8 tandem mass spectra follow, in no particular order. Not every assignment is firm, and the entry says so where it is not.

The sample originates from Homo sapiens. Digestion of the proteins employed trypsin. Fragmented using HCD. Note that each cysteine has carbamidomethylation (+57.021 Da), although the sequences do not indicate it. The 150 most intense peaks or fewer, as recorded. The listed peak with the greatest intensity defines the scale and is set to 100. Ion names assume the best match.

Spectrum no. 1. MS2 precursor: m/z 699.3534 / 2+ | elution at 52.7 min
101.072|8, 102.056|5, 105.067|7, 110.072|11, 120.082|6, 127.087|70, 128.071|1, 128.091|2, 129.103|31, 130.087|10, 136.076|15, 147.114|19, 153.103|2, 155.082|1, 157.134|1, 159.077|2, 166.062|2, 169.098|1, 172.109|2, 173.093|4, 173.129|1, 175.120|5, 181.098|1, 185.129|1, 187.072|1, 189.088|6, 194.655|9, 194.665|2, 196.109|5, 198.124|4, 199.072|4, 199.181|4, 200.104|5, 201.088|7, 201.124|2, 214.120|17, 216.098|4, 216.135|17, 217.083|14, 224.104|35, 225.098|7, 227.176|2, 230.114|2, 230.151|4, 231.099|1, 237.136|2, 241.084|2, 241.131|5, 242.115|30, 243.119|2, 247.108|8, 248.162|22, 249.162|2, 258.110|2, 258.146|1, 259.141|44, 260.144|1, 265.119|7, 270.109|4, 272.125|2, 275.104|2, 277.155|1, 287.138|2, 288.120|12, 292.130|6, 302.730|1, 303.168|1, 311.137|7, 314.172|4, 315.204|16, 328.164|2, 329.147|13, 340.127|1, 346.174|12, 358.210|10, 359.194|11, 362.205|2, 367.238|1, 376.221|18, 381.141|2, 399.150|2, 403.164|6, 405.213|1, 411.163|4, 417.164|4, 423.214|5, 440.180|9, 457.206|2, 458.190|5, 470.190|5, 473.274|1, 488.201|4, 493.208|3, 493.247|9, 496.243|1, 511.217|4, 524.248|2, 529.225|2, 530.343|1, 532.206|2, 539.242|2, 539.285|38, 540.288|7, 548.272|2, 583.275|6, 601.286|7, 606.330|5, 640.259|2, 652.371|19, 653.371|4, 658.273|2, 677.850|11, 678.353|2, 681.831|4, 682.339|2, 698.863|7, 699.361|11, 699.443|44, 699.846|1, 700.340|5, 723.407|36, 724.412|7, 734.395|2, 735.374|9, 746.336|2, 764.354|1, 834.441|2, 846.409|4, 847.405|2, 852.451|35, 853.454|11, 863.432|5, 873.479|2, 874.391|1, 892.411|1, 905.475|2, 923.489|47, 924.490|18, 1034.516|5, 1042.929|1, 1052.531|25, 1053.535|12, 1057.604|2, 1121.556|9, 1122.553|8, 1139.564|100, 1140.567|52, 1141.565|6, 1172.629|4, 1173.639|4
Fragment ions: y1 +K (147.11), y2 +T (248.16), y3 +Q (376.22), y4 +Y (539.29), y5 +L (652.37), y6 +A (723.41), y6++ (362.21), y7 +E (852.45), y8 +A (923.49), y9 +E (1052.53), y10 +S (1139.56), b2 +[Carbamyl]-SK (259.14), b3 +S (346.17), b7 (746.34), y1-H2O (129.10), y1-NH3 (130.09), y2-H2O (230.15), y3-H2O (358.21), y3-NH3 (359.19), y7-H2O (834.44), y8-H2O (905.48), y9-H2O (1034.52), y10-H2O (1121.56), b2-H2O (241.13), b2-NH3 (242.12), b3-H2O (328.16), b3-NH3 (329.15), b4-H2O (457.21), b4-NH3 (458.19), b5-NH3 (529.23), b6-NH3 (658.27), int(AL-CO) (157.13), int(EA-CO) (173.09), int(AL) (185.13), int(SE-CO) (189.09), int(KS-H2O) (198.12), int(SE-H2O) (199.07), int(EA) (201.09), int(KS) (216.14), int(SE) (217.08), int(QT) (230.11), int(LY-CO) (249.16), int(SEA-H2O) (270.11), int(AEA) (272.13), int(LY) (277.16), int(SEA) (288.12), int(YQ) (292.13), int(EAL) (314.17), int(LYQ) (405.21), int(SEAE) (417.16), imm(Q) (101.07), imm(E) (102.06), imm(Y) (136.08), b2-NH3 isotope (243.12), b2 isotope (260.14), y4 isotope (540.29), y5 isotope (653.37), y6 isotope (724.41), y7 isotope (853.45), y8 isotope (924.49), y9 isotope (1053.54), y10-H2O isotope (1122.55), y10 isotope (1140.57), y10 2nd isotope (1141.57)
Assignment: [Carbamyl]-SKSEAEALYQTK - 65%; SK[Carbamyl]SEAEALYQTK - 30%
Localization is not certain.
Measured neutral mass: 1396.692 Da

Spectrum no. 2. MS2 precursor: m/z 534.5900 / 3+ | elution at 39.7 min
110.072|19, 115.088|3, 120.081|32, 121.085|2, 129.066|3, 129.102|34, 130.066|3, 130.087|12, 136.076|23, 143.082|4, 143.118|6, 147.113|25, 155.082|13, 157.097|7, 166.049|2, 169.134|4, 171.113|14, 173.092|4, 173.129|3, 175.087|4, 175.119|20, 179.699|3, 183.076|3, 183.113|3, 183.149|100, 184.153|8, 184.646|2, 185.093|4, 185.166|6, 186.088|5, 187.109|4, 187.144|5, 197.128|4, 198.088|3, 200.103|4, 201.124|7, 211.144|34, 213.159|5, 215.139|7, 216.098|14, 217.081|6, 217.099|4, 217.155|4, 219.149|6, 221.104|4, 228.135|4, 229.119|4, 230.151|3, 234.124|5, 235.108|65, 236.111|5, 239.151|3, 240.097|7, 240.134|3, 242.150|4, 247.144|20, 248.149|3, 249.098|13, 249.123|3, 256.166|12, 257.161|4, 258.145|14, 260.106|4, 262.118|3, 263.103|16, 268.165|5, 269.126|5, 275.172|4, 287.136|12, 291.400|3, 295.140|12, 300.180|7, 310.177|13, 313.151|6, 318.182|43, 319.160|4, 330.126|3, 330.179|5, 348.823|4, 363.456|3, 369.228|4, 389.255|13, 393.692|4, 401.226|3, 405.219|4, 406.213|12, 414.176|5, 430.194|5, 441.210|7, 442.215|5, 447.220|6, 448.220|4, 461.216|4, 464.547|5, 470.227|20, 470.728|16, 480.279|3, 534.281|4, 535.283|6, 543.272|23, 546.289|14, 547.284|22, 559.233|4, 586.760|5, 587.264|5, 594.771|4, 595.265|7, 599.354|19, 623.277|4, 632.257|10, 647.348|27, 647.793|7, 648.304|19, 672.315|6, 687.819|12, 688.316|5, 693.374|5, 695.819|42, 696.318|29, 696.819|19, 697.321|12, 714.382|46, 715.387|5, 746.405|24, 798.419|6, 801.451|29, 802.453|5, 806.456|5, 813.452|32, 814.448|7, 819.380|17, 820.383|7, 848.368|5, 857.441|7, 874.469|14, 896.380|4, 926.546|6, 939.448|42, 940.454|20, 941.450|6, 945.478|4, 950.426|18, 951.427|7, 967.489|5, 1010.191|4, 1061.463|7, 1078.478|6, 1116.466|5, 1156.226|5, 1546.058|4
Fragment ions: y1 +K (147.11), y2 +Q (275.17), y3 +M (406.21), y4 +H (543.27), y5 +E (672.32), y6 +F (819.38), y7 +M (950.43), y8 +Q (1078.48), y11++ +PSQ (695.82), b2 +PL (211.14), y1-H2O (129.10), y1-NH3 (130.09), y2-H2O (257.16), y2-NH3 (258.15), y8-NH3 (1061.46), y9-H2O++ (594.77), y9-NH3++ (595.27), a2 (183.15), int(PSQ-H2O) (295.14), int(PSQ) (313.15), int(FEH) (414.18), int(PSQQ) (441.21), imm(H) (110.07), imm(F) (120.08), imm(F) isotope (121.09), a2 isotope (184.15), int(PSQQ) isotope (442.22), y11++ isotope (696.32), y11++ 2nd isotope (696.82), y11++ 3rd isotope (697.32), y6 isotope (820.38), y7 isotope (951.43)
Assignment: PLPSQQMFEHMQK at M+1 - 90%
Chemical formula: C70H109N19O20S2 | Measured neutral mass: 1600.748 Da (M+1 peak)

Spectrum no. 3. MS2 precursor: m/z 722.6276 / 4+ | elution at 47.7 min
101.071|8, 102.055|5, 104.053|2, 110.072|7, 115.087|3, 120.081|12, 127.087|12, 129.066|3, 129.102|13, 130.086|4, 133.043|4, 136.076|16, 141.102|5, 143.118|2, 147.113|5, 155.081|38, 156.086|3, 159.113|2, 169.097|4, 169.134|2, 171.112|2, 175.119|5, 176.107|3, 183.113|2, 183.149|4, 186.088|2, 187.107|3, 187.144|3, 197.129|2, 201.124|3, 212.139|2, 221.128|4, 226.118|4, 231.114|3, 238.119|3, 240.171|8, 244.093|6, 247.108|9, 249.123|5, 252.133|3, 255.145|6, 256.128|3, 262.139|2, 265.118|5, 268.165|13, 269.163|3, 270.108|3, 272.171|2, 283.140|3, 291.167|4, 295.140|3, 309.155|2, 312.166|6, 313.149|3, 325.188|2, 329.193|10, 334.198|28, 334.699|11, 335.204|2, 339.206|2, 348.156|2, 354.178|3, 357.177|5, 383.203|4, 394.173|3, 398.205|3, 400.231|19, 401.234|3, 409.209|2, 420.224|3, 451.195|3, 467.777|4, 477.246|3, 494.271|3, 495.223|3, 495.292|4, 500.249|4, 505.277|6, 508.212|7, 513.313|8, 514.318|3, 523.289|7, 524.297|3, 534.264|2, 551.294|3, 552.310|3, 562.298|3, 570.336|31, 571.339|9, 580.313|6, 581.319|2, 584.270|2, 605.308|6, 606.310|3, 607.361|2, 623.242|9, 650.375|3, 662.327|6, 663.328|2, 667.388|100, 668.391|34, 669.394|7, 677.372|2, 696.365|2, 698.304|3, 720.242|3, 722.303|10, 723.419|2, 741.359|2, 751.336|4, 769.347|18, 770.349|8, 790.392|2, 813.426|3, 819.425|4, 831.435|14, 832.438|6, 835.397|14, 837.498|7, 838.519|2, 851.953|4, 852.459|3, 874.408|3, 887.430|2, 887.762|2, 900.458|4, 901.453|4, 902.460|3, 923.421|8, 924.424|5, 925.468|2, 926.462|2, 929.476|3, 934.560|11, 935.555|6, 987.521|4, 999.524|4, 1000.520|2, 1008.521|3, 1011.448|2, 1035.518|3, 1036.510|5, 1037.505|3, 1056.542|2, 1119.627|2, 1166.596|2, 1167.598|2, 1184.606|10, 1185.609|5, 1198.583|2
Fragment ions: y1 +R (175.12), y2 +P (272.17), y3 +G (329.19), y4 +A (400.23), y5 +I (513.31), y6 +G (570.34), y7 +P (667.39), y7++ (334.20), y9 +GL (837.50), y10++ +P (467.78), y13 +GGA (1119.63), y19++ (851.95), b2 +GP (155.08), b3 +T (256.13), b4 +G (313.15), b6 +PI (523.29), b7 +G (580.31), b10 +PPG (831.44), b12 +PA (999.52), b13 +G (1056.54), b14 +Q (1184.61), y2-NH3 (255.15), y3-NH3 (312.17), y4-NH3 (383.20), b3-H2O (238.12), b4-H2O (295.14), b6-H2O (505.28), b7-H2O (562.30), b10-H2O (813.43), b14-H2O (1166.60), a2 (127.09), a6 (495.29), a7 (552.31), int(AG) (129.07), int(PA-CO) (141.10), int(IG-CO) (143.12), int(PA) (169.10), int(IG) (171.11), int(GQ) (186.09), int(QP) (226.12), int(GEG) (244.09), int(GPP) (252.13), int(GPI) (268.17), int(PGD) (270.11), int(GQP) (283.14), int(GPPG) (309.16), int(GPIG) (325.19), int(PAGQ) (354.18), int(PGDK) (398.21), int(PPGPA) (420.22), int(PPGPAG) (477.25), int(PGDKGE) (584.27), imm(Q) (101.07), imm(E) (102.06), b2 isotope (156.09), y7++ isotope (334.70), y7++ 2nd isotope (335.20), y4 isotope (401.23), y5 isotope (514.32), b6 isotope (524.30), y6 isotope (571.34), b7 isotope (581.32), y7 isotope (668.39), y7 2nd isotope (669.39), b10 isotope (832.44), y19++ isotope (852.46), b12 isotope (1000.52), b14-H2O isotope (1167.60), b14 isotope (1185.61)
Assignment: GPTGPIGPPGPAGQPGDKGEGGAPGLPGIAGPR at M+1 - 90%
Chemical formula: C126H200N38O40 | Measured neutral mass: 2886.481 Da (M+1 peak)

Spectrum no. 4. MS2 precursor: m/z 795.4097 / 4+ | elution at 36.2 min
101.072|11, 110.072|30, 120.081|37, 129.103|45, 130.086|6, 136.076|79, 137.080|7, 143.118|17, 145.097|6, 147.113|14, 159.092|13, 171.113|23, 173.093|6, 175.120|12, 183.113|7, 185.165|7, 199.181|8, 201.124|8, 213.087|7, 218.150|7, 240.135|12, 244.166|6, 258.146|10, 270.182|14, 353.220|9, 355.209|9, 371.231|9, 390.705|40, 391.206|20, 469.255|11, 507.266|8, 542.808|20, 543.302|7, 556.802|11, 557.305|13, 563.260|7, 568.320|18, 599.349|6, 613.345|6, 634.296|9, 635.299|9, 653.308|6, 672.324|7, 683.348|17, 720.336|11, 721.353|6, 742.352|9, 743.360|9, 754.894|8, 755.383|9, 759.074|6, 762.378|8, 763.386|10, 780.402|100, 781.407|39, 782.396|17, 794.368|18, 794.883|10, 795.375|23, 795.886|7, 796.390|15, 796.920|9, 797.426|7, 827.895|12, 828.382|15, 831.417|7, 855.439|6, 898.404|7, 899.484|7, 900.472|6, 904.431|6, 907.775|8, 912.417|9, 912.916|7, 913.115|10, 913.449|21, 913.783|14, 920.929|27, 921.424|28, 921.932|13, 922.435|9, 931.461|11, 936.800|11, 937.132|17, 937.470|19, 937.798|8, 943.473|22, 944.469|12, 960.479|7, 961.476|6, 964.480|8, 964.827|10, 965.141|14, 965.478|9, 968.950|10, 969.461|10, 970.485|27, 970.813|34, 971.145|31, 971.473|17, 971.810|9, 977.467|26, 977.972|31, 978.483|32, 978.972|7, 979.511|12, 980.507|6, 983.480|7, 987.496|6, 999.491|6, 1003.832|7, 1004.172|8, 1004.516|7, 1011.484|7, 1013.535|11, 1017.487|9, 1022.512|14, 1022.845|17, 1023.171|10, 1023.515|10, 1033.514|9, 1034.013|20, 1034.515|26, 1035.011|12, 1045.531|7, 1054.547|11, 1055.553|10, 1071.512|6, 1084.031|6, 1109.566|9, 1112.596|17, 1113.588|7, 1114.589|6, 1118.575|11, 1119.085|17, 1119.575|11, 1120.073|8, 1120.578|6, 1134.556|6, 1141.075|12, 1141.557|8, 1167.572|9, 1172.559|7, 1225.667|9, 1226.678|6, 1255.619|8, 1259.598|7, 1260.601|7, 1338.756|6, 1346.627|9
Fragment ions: y1 +K (147.11), y2 +A (218.15), y3 +H (355.21), y4 +N (469.26), y5 +V (568.32), y6 +D (683.35), y7 +P (780.40), y7++ (390.71), y8 +Y (943.47), y9 +Q (1071.51), y10 +T (1172.56), y11 +S (1259.60), y12 +S (1346.63), y13++ +H (742.35), y15++ +GN (827.90), y16++ +W (920.93), y17++ +I (977.47), y18++ +I (1034.01), y24+++ (913.12), y25+++ +A (936.80), y26+++ +T (970.49), y28+++ +GV (1022.51), b2 +LG (171.11), b3 +V (270.18), b4 +T (371.23), b6 +AN[Deamidated] (557.31), b7 +D (672.32), b9 +VK (899.48), b10 +N (1013.54), b10++ (507.27), b11 +V (1112.60), b11++ (556.80), b12 +I (1225.67), b12++ (613.35), b13 +I (1338.76), b20++ (1054.55), b21++ +Q (1118.58), y1-H2O (129.10), y1-NH3 (130.09), y2-NH3 (201.12), y7-H2O (762.38), y7-NH3 (763.39), y16-NH3++ (912.42), y17-NH3++ (968.95), b4-H2O (353.22), b20-H2O++ (1045.53), b21-H2O++ (1109.57), a2 (143.12), int(TA-CO) (145.10), int(TA) (173.09), int(PD) (213.09), int(GVT-H2O) (240.14), int(GVT) (258.15), int(PDVNH) (563.26), int(PDVNHA) (634.30), imm(Q) (101.07), imm(H) (110.07), imm(Y) (136.08), imm(W) (159.09), imm(Y) isotope (137.08), y7++ isotope (391.21), y7 isotope (781.41), y16-NH3++ isotope (912.92), y24+++ isotope (913.45), y24+++ 2nd isotope (913.78), y16++ isotope (921.42), y16++ 2nd isotope (921.93), y16++ 3rd isotope (922.44), y25+++ isotope (937.13), y25+++ 2nd isotope (937.47), y25+++ 3rd isotope (937.80), y8 isotope (944.47), y17-NH3++ isotope (969.46), y26+++ isotope (970.81), y26+++ 2nd isotope (971.15), y26+++ 3rd isotope (971.47), y17++ isotope (977.97), y17++ 2nd isotope (978.48), y28+++ isotope (1022.85), y28+++ 2nd isotope (1023.17), y18++ isotope (1034.52), y18++ 2nd isotope (1035.01), b21++ isotope (1119.09), b12 isotope (1226.68), y11 isotope (1260.60)
Assignment: LGVTAN[Deamidated]DVKNVIIWGNHSSTQYPDVNHAK - 90%; LGVTANDVKN[Deamidated]VIIWGNHSSTQYPDVNHAK - 5%
Localization is not certain.
Chemical formula: C140H216N40O45 | Precursor mass error: +8.0 ppm | Measured neutral mass: 3177.610 Da

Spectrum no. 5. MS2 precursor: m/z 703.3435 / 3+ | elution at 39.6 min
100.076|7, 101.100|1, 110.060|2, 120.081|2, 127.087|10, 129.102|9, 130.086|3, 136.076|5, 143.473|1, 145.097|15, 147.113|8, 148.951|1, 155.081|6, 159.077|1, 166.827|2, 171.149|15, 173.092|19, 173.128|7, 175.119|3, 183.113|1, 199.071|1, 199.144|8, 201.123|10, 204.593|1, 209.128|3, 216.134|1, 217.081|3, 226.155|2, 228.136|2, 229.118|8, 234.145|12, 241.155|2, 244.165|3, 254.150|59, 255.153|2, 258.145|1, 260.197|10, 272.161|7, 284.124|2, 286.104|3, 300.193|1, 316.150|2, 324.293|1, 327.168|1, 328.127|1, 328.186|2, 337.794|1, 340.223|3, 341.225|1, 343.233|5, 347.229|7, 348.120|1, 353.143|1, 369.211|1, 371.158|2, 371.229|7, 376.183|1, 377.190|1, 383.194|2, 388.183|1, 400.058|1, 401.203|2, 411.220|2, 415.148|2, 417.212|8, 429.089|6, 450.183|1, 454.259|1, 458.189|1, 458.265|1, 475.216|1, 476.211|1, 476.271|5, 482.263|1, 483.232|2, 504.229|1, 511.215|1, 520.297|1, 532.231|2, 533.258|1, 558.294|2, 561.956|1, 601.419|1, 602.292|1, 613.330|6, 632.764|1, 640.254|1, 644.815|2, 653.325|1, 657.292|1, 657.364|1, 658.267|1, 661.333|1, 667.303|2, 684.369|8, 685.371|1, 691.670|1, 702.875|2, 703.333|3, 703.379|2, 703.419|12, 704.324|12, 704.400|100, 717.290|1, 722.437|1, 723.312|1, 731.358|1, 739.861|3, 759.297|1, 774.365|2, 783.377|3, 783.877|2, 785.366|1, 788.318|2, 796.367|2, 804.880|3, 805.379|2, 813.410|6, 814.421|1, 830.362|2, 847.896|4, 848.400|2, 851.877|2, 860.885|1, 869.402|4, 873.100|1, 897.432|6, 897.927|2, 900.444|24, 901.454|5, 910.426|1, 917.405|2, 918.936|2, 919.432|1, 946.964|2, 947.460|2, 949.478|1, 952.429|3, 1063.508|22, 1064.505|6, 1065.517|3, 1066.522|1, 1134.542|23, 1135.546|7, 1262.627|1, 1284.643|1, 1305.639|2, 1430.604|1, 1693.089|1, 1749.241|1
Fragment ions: y1 +K (147.11), y2 +S (234.15), y3 +I (347.23), y4 +E (476.27), y5 +H (613.33), y6 +A (684.37), y7 +E (813.41), y8 +S (900.44), y9 +Y (1063.51), y10 +A (1134.54), y11 +K[Carbamyl] (1305.64), y11++ (653.33), y14++ +SSE (804.88), y15++ +E (869.40), y16++ +V (918.94), b2 +AT (173.09), b3 +V (272.16), b4 +V (371.23), y1-H2O (129.10), y1-NH3 (130.09), y2-H2O (216.13), y4-H2O (458.27), y11-NH3++ (644.82), y14-NH3++ (796.37), y15-NH3++ (860.89), y16-NH3++ (910.43), b2-H2O (155.08), b3-H2O (254.15), b5-H2O (482.26), b8-H2O (785.37), a2 (145.10), a3 (244.17), a4 (343.23), int(VV-CO) (171.15), int(TV-CO) (173.13), int(TV-H2O) (183.11), int(ES-H2O) (199.07), int(VV) (199.14), int(TV) (201.12), int(ES) (217.08), int(VE) (229.12), int(TVV) (300.19), int(VES) (316.15), int(VVE) (328.19), int(SEK[Carbamyl]) (388.18), int(SSEK[Carbamyl]) (475.22), imm(Y) (136.08), b3-H2O isotope (255.15), y6 isotope (685.37), y14++ isotope (805.38), y7 isotope (814.42), y8 isotope (901.45), y16++ isotope (919.43), y9 isotope (1064.51), y9 2nd isotope (1065.52), y9 3rd isotope (1066.52), y10 isotope (1135.55)
Assignment: ATVVESSEK[Carbamyl]AYSEAHEISK - 99%
Chemical formula: C89H142N24O35 | Precursor mass error: +0.8 ppm | Measured neutral mass: 2107.009 Da

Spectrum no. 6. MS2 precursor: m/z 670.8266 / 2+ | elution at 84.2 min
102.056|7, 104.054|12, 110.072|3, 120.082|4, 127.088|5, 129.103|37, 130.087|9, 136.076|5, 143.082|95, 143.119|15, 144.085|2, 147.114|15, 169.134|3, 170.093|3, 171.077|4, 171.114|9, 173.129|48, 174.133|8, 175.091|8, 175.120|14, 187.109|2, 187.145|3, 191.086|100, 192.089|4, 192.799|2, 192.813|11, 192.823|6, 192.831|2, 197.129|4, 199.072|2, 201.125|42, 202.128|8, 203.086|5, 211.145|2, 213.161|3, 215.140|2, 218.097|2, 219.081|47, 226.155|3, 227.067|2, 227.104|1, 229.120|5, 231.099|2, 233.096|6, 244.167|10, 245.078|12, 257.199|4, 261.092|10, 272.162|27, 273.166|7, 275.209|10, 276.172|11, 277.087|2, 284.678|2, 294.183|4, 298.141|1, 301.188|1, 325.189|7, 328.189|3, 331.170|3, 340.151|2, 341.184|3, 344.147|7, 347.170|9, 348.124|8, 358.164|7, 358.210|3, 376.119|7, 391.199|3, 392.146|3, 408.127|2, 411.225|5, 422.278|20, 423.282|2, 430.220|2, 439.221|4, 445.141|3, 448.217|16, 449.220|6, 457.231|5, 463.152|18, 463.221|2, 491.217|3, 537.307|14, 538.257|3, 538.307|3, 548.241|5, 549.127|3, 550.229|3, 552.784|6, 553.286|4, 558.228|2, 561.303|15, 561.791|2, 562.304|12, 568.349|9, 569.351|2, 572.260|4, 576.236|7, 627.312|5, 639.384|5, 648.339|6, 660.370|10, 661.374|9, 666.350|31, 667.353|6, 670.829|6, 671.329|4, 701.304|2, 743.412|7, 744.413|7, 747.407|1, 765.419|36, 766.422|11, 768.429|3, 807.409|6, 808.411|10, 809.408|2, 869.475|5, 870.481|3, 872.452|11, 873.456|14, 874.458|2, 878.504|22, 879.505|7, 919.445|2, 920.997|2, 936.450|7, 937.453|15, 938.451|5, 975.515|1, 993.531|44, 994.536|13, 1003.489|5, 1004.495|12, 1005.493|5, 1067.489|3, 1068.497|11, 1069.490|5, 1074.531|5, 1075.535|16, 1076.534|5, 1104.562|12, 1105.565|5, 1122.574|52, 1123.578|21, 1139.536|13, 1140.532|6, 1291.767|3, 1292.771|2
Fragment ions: y1 +K (147.11), y2 +K (275.21), y3 +F (422.28), y4 +D (537.31), y5 +E (666.35), y6 +V (765.42), y7 +L (878.50), y8 +D (993.53), y9 +Q[Deamidated] (1122.57), y9++ (561.79), y10++ +M (627.31), b2 +SM (219.08), b3 +Q[Deamidated] (348.12), b4 +D (463.15), b5 +L (576.24), y1-H2O (129.10), y1-NH3 (130.09), y2-H2O (257.20), y5-H2O (648.34), y6-H2O (747.41), y8-H2O (975.52), y9-H2O (1104.56), y9-H2O++ (552.78), b4-H2O (445.14), b5-H2O (558.23), a2 (191.09), a5 (548.24), prec++ (670.83), int(DLV) (328.19), int(VED) (344.15), int(Q[Deamidated]DL) (358.16), int(MQ[Deamidated]D) (376.12), int(DFK) (391.20), int(EDF) (392.15), int(Q[Deamidated]DLV) (457.23), int(VEDF) (491.22), imm(E) (102.06), imm(M) (104.05), imm(F) (120.08), a2 isotope (192.09), y3 isotope (423.28), y4 isotope (538.31), y9-H2O++ isotope (553.29), y5 isotope (667.35), prec++ isotope (671.33), y6 isotope (766.42), y7 isotope (879.51), y8 isotope (994.54), y9-H2O isotope (1105.57), y9 isotope (1123.58)
Assignment: SMQ[Deamidated]DLVEDFKK - 99%
Chemical formula: C58H93N13O21S | Precursor mass error: +4.2 ppm | Measured neutral mass: 1339.639 Da

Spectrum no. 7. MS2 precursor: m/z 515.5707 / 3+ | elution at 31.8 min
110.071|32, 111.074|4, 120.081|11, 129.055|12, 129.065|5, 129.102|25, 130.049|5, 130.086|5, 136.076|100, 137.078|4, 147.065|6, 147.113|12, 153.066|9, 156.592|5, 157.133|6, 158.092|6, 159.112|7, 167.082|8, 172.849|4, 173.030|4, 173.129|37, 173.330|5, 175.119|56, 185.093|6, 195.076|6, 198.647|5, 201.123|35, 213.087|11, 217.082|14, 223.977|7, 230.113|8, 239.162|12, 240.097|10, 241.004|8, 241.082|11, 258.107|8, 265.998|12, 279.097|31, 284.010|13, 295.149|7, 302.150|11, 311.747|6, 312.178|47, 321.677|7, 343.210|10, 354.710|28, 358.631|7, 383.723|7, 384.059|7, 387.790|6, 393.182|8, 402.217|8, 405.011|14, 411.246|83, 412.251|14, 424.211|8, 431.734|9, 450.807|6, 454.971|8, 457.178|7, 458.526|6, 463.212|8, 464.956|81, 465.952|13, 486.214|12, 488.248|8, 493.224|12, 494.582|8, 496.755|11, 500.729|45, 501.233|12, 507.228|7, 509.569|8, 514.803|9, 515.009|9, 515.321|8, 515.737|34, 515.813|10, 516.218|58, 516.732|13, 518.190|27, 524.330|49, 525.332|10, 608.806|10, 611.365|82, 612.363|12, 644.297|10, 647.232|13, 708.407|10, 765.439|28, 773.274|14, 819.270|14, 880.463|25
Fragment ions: y1 +R (175.12), y2 +H (312.18), y2++ (156.59), y3 +V (411.25), y4 +I (524.33), y5 +S (611.37), y6 +P (708.41), y6++ (354.71), y7 +G (765.44), y1-NH3 (158.09), y2-NH3 (295.15), b7-H2O (819.27), prec-H2O+++ (509.57), int(AG) (129.07), int(PS-H2O) (167.08), int(SI-CO) (173.13), int(PS) (185.09), int(SI) (201.12), int(EAG-H2O) (240.10), int(EAG) (258.11), int(YD) (279.10), imm(H) (110.07), imm(Y) (136.08), imm(H) isotope (111.07), imm(Y) isotope (137.08), y3 isotope (412.25), y4 isotope (525.33), y5 isotope (612.36)
Assignment: [Carbamyl]-Q[Deamidated]EYDEAGPSIVHR - 98%
Chemical formula: C65H97N19O25 | Precursor mass error: -0.0 ppm | Measured neutral mass: 1543.690 Da

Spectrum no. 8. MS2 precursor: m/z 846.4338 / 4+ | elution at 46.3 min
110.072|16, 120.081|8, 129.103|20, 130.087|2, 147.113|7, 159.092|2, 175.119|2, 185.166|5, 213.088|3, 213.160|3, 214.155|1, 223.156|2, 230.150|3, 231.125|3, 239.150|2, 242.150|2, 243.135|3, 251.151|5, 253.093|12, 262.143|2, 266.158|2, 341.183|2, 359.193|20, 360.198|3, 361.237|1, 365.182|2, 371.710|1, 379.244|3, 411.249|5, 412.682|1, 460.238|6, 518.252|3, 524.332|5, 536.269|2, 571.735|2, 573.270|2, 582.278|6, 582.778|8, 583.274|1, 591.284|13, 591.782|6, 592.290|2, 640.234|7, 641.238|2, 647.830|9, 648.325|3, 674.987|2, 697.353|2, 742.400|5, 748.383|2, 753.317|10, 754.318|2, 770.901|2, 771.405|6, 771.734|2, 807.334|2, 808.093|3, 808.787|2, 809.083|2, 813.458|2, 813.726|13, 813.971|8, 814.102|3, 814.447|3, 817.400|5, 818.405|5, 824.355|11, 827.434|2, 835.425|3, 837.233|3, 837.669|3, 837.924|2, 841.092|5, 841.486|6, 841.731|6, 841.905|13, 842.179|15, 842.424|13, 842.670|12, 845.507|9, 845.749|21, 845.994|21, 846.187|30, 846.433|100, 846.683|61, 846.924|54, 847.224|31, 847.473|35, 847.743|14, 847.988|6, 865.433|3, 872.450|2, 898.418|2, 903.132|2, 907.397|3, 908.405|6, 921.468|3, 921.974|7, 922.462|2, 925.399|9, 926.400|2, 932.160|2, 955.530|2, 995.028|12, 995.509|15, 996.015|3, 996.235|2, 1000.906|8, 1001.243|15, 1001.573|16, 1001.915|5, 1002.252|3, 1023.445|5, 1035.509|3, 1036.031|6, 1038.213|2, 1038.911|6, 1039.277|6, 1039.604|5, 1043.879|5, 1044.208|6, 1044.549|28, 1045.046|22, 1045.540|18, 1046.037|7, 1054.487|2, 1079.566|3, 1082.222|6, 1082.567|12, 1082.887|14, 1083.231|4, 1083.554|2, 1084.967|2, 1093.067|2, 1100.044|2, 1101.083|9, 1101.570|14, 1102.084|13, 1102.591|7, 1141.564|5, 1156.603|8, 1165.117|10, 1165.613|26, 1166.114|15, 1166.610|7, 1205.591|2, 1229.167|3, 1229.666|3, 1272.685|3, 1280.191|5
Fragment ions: y1 +K (147.11), y2 +D (262.14), y3 +P (359.19), y4 +T (460.24), y8 (817.40), y16++ (921.47), y18++ +VF (1044.55), y19++ +I (1101.08), y20++ +Q (1165.12), y21++ +K (1229.17), y28+++ (1043.88), y29+++ +D (1082.22), b2 +HD (253.09), b6 (640.23), b7 +L (753.32), b8 +A (824.36), b8++ (412.68), b9 +T (925.40), b11++ +KQ (591.28), b12++ +I (647.83), b13++ +V (697.35), b14++ +F (770.90), b15++ +L (827.43), b25+++ (932.16), y1-H2O (129.10), y1-NH3 (130.09), y3-H2O (341.18), y18-NH3++ (1036.03), y20-NH3++ (1156.60), b8-NH3 (807.33), b9-H2O (907.40), b10-H2O++ (518.25), b11-H2O++ (582.28), b11-NH3++ (582.78), prec++++ (846.19), imm(H) (110.07), imm(F) (120.08), imm(W) (159.09), y3 isotope (360.20), b11-NH3++ isotope (583.27), b11++ isotope (591.78), b6 isotope (641.24), b7 isotope (754.32), b14++ isotope (771.41), y8 isotope (818.41), prec++++ isotope (846.43), prec++++ 2nd isotope (846.68), b9-H2O isotope (908.41), y16++ isotope (921.97), b9 isotope (926.40), y28+++ isotope (1044.21), y18++ isotope (1045.05), y18++ 2nd isotope (1045.54), y18++ 3rd isotope (1046.04), y20++ isotope (1165.61), y20++ 2nd isotope (1166.11), y20++ 3rd isotope (1166.61), y21++ isotope (1229.67)
Assignment: HDSEGNLATKQIVFLQRPVMWNSAAQTPDK at M+1 - 90%
Chemical formula: C148H233N43O46S | Measured neutral mass: 3381.706 Da (M+1 peak)